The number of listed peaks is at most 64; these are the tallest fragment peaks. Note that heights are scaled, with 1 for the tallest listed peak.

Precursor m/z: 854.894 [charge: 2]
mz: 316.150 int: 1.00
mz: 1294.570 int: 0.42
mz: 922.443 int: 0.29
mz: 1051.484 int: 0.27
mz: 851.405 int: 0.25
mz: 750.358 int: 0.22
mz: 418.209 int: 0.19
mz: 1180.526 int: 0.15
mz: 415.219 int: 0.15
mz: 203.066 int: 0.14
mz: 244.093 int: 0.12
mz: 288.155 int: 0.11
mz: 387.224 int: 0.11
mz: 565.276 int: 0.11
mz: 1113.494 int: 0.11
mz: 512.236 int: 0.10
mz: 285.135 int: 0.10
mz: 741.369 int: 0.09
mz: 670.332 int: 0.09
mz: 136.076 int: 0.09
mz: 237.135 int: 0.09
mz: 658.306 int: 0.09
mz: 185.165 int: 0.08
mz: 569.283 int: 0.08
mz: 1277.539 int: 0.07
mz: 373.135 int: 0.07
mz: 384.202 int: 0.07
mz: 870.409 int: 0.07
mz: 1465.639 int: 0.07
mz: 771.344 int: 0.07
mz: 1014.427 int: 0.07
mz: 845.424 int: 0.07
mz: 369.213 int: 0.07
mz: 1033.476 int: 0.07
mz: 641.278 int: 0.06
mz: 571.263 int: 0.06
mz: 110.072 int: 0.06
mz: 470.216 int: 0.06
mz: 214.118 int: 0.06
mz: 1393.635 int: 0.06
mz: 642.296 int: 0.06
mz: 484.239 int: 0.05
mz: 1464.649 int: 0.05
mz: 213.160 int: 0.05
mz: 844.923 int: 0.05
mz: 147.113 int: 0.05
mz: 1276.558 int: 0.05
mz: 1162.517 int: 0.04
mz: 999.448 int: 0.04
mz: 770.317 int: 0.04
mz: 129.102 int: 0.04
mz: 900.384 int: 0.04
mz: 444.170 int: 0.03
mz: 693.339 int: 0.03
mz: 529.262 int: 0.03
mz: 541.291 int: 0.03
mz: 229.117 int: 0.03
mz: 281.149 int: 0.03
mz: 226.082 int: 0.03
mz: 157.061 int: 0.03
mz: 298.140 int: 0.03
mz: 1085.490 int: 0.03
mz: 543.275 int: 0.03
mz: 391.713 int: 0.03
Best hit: SDLVNEEATGQFHVY
Posterior probability: 0.99
Alternative assignments: nothing close
Mods: none | Molecular formula: C75H109N19O27 | Theoretical neutral mass: 1707.7740 Da | Cleavages seen: 12 of 14 | Precursor neutral mass: 1707.773 Da | Order taken from the database: S1-D2, V14-Y15
Assigned peaks:
y2: 281.149
y3: 418.209
y4: 565.276
y5: 693.339
y6: 750.358
y7: 851.405
y8: 922.443
y9: 1051.484
y10: 1180.526
y11: 1294.570
y12: 1393.635
b2: 203.066
b3: 316.150
b4: 415.219
b5: 529.262
b6: 658.306
y9-H2O: 1033.476
y10-H2O: 1162.517
y11-H2O: 1276.558
y11-NH3: 1277.539
b3-H2O: 298.140
b5-NH3: 512.236
b6-NH3: 641.278
b7-NH3: 770.317
a3: 288.155
a4: 387.224
int. LV-CO: 185.165
int. LV: 213.160
int. VN: 214.118
int. NE-H2O: 226.082
int. DL: 229.117
int. HV: 237.135
int. NE: 244.093
int. FH: 285.135
int. NEE: 373.135
int. FHV: 384.202
int. NEEA: 444.170
int. GQFH: 470.216
imm. H: 110.072
imm. Y: 136.076

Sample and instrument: Sample organism: Homo sapiens. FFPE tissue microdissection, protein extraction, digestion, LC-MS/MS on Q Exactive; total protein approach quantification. Sample conditions: material: colorectal tissue, microdissected cells (FFPE); clinical group: cancer. Note that fragmentation was by HCD.